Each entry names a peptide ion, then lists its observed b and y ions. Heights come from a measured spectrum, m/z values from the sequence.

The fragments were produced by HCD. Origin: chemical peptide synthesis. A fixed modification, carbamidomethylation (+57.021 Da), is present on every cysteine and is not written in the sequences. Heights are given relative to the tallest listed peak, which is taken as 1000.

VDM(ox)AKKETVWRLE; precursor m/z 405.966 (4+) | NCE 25
[148.060, 40] "y1"
[215.103, 20] "b2"
[302.166, 30] "y4 2+"
[351.700, 10] "y5 2+"
[417.246, 110] "y3"
[454.240, 50] "b11 3+"
[460.231, 50] "b8 2+"
[469.587, 60] "y11 3+"
[507.929, 1000] "y12 3+"
[530.793, 20] "y8 2+"
[594.840, 10] "y9 2+"
[603.325, 480] "y4"
[630.359, 80] "y10 2+"
[702.393, 50] "y5"
[803.441, 20] "y6"

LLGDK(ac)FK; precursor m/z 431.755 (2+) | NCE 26
[227.175, 120] "b2"
[294.181, 40] "y2"
[375.213, 40] "y6 2+"
[464.287, 60] "y3"
[579.314, 30] "y4"
[636.335, 1000] "y5"
[749.419, 280] "y6"

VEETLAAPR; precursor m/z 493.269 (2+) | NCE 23
[175.119, 30] "y1"
[229.118, 640] "b2"
[272.172, 160] "y2"
[314.692, 10] "y6 2+"
[343.209, 230] "y3"
[358.161, 150] "b3"
[379.214, 30] "y7 2+"
[414.246, 610] "y4"
[443.735, 40] "y8 2+"
[459.209, 110] "b4"
[527.330, 270] "y5"
[572.293, 100] "b5"
[628.378, 400] "y6"
[643.330, 60] "b6"
[714.367, 20] "b7"
[757.420, 1000] "y7"
[886.463, 170] "y8"

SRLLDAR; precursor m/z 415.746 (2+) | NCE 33
[175.119, 160] "y1"
[244.140, 60] "b2"
[246.156, 1000] "y2"
[357.224, 30] "b3"
[361.183, 40] "y3"
[470.309, 40] "b4"
[474.267, 40] "y4"
[585.336, 560] "b5"
[587.351, 110] "y5"
[656.373, 30] "b6"

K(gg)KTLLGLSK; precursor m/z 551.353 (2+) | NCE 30
[147.113, 420] "y1"
[234.145, 850] "y2"
[347.229, 80] "y3"
[371.240, 490] "b2"
[404.250, 400] "y4"
[434.784, 70] "b7 2+"
[472.288, 110] "b3"
[478.300, 80] "b8 2+"
[517.334, 180] "y5"
[585.372, 110] "b4"
[630.419, 170] "y6"
[698.456, 280] "b5"
[731.466, 1000] "y7"
[755.477, 300] "b6"
[859.561, 250] "y8"
[868.561, 650] "b7"
[955.594, 310] "b8"

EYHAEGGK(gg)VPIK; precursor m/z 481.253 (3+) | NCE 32
[147.113, 500] "y1"
[260.197, 160] "y2"
[349.732, 50] "y5 2+"
[357.250, 1000] "y3"
[378.242, 40] "y6 2+"
[430.172, 200] "b3"
[456.318, 310] "y4"
[501.209, 60] "b4"
[575.322, 70] "y10 2+"
[630.252, 50] "b5"
[698.456, 90] "y5"
[744.295, 180] "b7"
[755.477, 50] "y6"
[812.499, 50] "y7"
[986.433, 70] "b8"

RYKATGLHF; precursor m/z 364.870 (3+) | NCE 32
[166.086, 410] "y1"
[224.637, 20] "b3 2+"
[260.156, 390] "b4 2+"
[287.653, 20] "y5 2+"
[303.145, 1000] "y2"
[310.679, 20] "b5 2+"
[320.172, 510] "b2"
[339.190, 30] "b6 2+"
[387.219, 30] "y7 2+"
[395.732, 50] "b7 2+"
[416.229, 80] "y3"
[448.267, 630] "b3"
[464.262, 110] "b8 2+"
[473.251, 310] "y4"
[519.304, 100] "b4"
[574.298, 250] "y5"
[620.352, 20] "b5"
[645.336, 70] "y6"
[677.373, 110] "b6"
[773.430, 30] "y7"
[790.457, 90] "b7"

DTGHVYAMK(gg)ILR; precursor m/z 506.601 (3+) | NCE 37
[175.119, 680] "y1"
[217.082, 50] "b2"
[288.203, 530] "y2"
[387.736, 60] "y5 2+"
[401.287, 1000] "y3"
[411.162, 500] "b4"
[510.231, 480] "b5"
[622.850, 40] "y9 2+"
[643.425, 680] "y4"
[673.294, 320] "b6"
[744.331, 420] "b7"
[774.465, 280] "y5"
[845.503, 180] "y6"
[875.372, 100] "b8"
[1008.566, 210] "y7"
[1107.634, 90] "y8"

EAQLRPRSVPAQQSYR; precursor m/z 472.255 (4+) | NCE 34
[175.119, 370] "y1"
[201.087, 19] "b2"
[338.182, 259] "y2"
[425.214, 981] "y3"
[469.762, 185] "b8 2+"
[519.296, 1000] "b9 2+"
[553.273, 907] "y4"
[562.645, 37] "y14 3+"
[567.823, 93] "b10 2+"
[586.324, 111] "y15 3+"
[598.331, 19] "b5"
[603.341, 944] "b11 2+"
[667.370, 296] "b12 2+"
[681.331, 130] "y5"
[731.400, 37] "b13 2+"
[752.369, 37] "y6"

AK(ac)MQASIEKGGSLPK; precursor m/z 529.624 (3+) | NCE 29
[147.113, 20] "y1"
[242.150, 290] "b2"
[244.166, 140] "y2"
[343.713, 20] "y7 2+"
[373.190, 30] "b3"
[408.235, 10] "y8 2+"
[464.777, 10] "y9 2+"
[508.293, 50] "y10 2+"
[543.811, 110] "y11 2+"
[558.325, 70] "y6"
[572.286, 30] "b5"
[607.841, 160] "y12 2+"
[659.318, 10] "b6"
[673.361, 1000] "y13 2+"
[686.420, 40] "y7"
[758.414, 60] "y14 2+"
[772.402, 10] "b7"
[815.462, 60] "y8"
[928.546, 20] "y9"
[1015.578, 40] "y10"
[1086.615, 70] "y11"

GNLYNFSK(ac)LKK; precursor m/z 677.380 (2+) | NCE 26
[147.113, 140] "y1"
[172.072, 560] "b2"
[275.208, 130] "y2"
[285.156, 570] "b3"
[388.292, 80] "y3"
[448.219, 70] "b4"
[453.774, 50] "y7 2+"
[535.306, 410] "y8 2+"
[558.397, 60] "y4"
[562.262, 20] "b5"
[591.848, 580] "y9 2+"
[645.429, 280] "y5"
[648.869, 100] "y10 2+"
[709.330, 30] "b6"
[792.498, 330] "y6"
[906.541, 1000] "y7"
[966.468, 20] "b8"
[1069.604, 790] "y8"
[1079.552, 70] "b9"
[1182.688, 130] "y9"

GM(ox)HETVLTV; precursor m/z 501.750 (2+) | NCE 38
[110.071, 210] "imm H"
[118.086, 470] "y1"
[205.064, 30] "b2"
[219.134, 1000] "y2"
[286.610, 20] "b5 2+"
[342.123, 180] "b3"
[471.166, 350] "b4"
[572.213, 420] "b5"
[671.282, 380] "b6"
[784.366, 90] "b7"

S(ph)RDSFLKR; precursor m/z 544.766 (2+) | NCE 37
[175.119, 1000] "y1"
[303.214, 60] "y2"
[325.703, 30] "y5 2+"
[416.298, 60] "y3"
[461.267, 650] "y7 2+"
[563.366, 90] "y4"
[650.398, 300] "y5"
[765.425, 280] "y6"

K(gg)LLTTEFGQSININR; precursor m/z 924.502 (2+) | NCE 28
[175.119, 130] "y1"
[289.162, 250] "y2"
[356.229, 380] "b2"
[402.246, 80] "y3"
[469.313, 850] "b3"
[516.289, 260] "y4"
[570.361, 300] "b4"
[629.373, 90] "y5"
[671.409, 80] "b5"
[716.405, 330] "y6"
[800.451, 170] "b6"
[844.464, 110] "y7"
[901.485, 630] "y8"
[947.520, 210] "b7"
[1004.541, 70] "b8"
[1048.553, 570] "y9"
[1132.600, 110] "b9"
[1177.596, 400] "y10"
[1219.632, 70] "b10"
[1278.644, 660] "y11"
[1379.691, 1000] "y12"
[1492.775, 730] "y13"
[1605.859, 110] "y14"